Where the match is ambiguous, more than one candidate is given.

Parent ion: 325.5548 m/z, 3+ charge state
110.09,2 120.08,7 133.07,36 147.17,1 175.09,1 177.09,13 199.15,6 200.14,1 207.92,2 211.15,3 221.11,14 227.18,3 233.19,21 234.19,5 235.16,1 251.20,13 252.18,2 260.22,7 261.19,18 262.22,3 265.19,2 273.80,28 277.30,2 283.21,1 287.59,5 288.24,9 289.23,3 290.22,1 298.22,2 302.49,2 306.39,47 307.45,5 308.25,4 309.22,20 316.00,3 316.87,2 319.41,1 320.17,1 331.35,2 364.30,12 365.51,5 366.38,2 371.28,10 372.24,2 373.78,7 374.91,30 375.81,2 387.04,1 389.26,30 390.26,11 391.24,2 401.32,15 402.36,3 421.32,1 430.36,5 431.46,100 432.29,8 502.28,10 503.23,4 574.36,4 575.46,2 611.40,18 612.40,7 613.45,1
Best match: LLHPIILR, 99%
Formula: C47H83N13O9 | Monoisotopic mass: 973.6437 Da | Precursor mass error: -1.1 ppm | Intensity explained: 43% | Cleavages seen: 5 of 7 | Measured neutral mass: 973.643 Da | Residues the ladder does not order: P4-I5, L7-R8
Peak labels: y2+ (288.24); y3+ (401.32); y5+ (611.40); y5++ (306.39); y6++ (374.91); y7++ (431.46); b2+ (227.18); b3+ (364.30); b5+ (574.36); a2+ (199.15); y3+ M+1 (402.36); b5+ M+1 (575.46); y5+ M+1 (612.40)

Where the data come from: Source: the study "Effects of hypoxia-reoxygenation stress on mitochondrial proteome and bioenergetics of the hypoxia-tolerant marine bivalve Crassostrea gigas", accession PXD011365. The sample was taken from Magallana gigas. Sample conditions: material: gill mitochondria; extract: phosphoprotein-enriched mitochondrial proteins. Digestion enzyme: trypsin. The fragment scans are low resolution (about ±0.5 m/z).